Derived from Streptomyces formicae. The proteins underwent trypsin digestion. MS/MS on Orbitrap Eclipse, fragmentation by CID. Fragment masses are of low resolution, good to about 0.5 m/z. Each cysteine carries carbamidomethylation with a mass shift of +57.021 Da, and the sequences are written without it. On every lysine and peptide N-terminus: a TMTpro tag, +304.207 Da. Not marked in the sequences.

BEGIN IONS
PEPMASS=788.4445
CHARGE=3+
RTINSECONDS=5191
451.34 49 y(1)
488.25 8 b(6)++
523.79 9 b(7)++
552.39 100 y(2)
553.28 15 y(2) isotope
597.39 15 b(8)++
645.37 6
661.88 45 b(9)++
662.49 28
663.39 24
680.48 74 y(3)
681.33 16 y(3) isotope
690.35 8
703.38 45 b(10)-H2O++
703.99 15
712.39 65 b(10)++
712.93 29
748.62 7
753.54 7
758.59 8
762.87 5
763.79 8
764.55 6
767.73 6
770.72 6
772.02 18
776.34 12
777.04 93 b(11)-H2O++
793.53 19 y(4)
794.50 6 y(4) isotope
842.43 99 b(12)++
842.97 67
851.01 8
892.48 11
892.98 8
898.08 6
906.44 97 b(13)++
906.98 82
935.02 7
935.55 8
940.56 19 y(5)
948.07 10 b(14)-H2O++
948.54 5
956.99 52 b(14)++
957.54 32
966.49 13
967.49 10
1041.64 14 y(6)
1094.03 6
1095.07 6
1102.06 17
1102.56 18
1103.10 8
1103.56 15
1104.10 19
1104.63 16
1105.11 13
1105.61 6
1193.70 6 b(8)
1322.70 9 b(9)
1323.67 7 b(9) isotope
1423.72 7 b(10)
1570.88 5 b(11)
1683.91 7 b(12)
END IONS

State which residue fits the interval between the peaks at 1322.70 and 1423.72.
The distance between the peaks is 101.02, which fits the residue mass of threonine (T), 101.05.

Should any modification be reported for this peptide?
None to report.

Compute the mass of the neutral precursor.
The m/z less the proton mass (1.00728), all multiplied by 3, is 2362.312 Da.

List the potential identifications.
  RLNSAEAFETFLQTK - 99%

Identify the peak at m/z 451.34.
m/z: 451.34 | Ion: y(1) | Description: the last residue (K), charge 1+

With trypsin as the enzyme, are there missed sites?
n = 1; after R1.

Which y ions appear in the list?
y1, y2, y3, y4, y5 and y6.

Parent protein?
Multifunctional 2-oxoglutarate metabolism enzyme (KY5_5413c, A0A291QFE9), residues 528 to 542.